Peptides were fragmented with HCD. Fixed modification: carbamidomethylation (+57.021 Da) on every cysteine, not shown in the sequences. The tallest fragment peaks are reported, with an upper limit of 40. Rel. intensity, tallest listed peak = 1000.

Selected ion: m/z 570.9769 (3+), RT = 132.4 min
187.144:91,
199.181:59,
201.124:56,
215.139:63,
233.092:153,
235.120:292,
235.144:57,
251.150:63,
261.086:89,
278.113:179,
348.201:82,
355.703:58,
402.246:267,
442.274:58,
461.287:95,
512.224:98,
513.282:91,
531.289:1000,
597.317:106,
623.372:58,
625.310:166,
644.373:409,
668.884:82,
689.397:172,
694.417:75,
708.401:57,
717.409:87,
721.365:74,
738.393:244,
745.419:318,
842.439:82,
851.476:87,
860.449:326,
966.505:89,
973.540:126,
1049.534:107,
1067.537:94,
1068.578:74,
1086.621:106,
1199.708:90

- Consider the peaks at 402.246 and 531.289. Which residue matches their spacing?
  The difference is 129.043, which corresponds to glutamate (E), residue mass 129.043.

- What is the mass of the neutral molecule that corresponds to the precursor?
  Using (m/z − 1.00728) × 3, the mass is 1709.909 Da.

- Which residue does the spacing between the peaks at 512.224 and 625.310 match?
  The match is leucine or isoleucine (L/I): gap 113.086, residue mass 113.084.

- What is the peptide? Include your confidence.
  #1 YNPHLLLN(+0.98)TLENLR	99%

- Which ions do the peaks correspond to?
  187.144 is int. TL-CO | 215.139 is int. TL | 235.120 is int. PH | 251.150 is int. HL | 261.086 is b2-NH3 | 278.113 is b2 | 348.201 is int. PHL | 402.246 is y3 | 461.287 is int. PHLL | 512.224 is b4 | 513.282 is y4-H2O | 531.289 is y4 | 597.317 is a5 | 625.310 is b5 | 644.373 is y5 | 668.884 is y11(2+) | 689.397 is int. PHLLLN(+0.98) | 708.401 is y12-H2O(2+) | 717.409 is y12(2+) | 721.365 is b6-NH3 | 738.393 is b6 | 745.419 is y6 | 842.439 is y7-H2O | 851.476 is b7 | 860.449 is y7 | 966.505 is b8 | 973.540 is y8 | 1049.534 is b9-H2O | 1086.621 is y9 | 1199.708 is y10

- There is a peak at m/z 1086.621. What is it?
  The ion y9 gives the peak at m/z 1086.621; it corresponds to the last 9 residues (LLNTLENLR), charge 1+.

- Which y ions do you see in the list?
  y3, y4, y5, y6, y7, y8, y9, y10, y11 and y12.